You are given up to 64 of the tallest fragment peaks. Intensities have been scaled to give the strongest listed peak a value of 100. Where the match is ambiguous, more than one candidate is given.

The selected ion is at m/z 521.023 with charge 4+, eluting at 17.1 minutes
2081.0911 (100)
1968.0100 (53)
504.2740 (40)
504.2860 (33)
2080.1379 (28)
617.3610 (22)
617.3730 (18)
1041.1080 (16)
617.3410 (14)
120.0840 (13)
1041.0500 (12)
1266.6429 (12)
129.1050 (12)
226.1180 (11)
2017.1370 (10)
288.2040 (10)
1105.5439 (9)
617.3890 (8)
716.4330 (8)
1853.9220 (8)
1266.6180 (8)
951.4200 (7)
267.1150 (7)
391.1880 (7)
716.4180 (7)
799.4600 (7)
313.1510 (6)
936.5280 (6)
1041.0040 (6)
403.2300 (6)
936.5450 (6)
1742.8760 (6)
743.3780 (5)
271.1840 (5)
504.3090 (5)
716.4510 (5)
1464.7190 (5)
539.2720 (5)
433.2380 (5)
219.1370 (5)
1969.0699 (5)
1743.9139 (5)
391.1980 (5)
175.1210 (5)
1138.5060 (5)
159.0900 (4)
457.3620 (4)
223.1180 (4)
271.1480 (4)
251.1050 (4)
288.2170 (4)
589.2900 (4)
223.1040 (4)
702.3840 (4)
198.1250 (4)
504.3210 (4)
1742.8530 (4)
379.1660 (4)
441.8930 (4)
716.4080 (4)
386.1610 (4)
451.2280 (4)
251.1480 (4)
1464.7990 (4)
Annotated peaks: 288.20 (y2), 313.15 (int. PQS), 403.23 (y3), 504.27 (y4), 589.29 (b5), 617.36 (y5), 702.38 (b6), 716.43 (y6), 936.53 (y8-CH4SO), 1041.05 (parent++), 1266.62 (y10), 1464.72 (b12), 1742.88 (y14), 1853.92 (y15-NH3), 1968.01 (y16), 2081.09 (parent)
Sequence: LPQSYLIHEHM(ox)VITDRI
Posterior probability: 99%
Alternative assignments: n/a
Modifications: oxidation on M11; Theoretical neutral mass: 2080.0775 Da; Bonds covered: 10 of 16; Protein match: Integral membrane protein 2B (ITM2B, Q9Y287); Residues: 193-209; Protein's organism: Homo sapiens; Neutral mass: 2080.063 Da

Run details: Organism: Homo sapiens. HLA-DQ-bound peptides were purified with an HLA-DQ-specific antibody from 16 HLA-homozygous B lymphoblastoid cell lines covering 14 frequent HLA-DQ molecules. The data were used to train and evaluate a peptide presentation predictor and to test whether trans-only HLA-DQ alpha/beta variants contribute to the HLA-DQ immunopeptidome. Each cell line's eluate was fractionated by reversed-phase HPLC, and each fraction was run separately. Conditions of this sample: run type: fraction series; strain: IHW09072; material: HLA-homozygous B lymphoblastoid cells; medium: RPMI with 15% fetal bovine serum and sodium pyruvate; extract: HLA-DQ-bound peptides (SPVL3 antibody affinity eluate); fraction: RP-HPLC fraction 23. The experiment did not involve protease digestion of the sample. These spectra were measured on TripleTOF 5600.